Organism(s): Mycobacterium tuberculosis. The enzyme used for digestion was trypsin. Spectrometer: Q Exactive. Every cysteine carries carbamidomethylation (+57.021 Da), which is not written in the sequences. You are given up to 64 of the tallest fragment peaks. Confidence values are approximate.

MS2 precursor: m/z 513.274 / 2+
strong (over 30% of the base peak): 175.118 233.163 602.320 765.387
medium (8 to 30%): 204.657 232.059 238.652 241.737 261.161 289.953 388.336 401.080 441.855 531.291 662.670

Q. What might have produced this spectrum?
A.
#1 FIYAGIADR 0.99

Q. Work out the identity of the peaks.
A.
175.118	y1+
531.291	y5+
602.320	y6+
765.387	y7+
261.161	b2+
233.163	a2+

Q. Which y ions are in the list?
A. y1, y5, y6 and y7.

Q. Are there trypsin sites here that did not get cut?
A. The peptide contains none.

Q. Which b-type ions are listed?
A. b2.

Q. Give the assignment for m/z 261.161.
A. The peak at m/z 261.161 belongs to b2+, i.e. the first 2 residues (FI), charge 1+.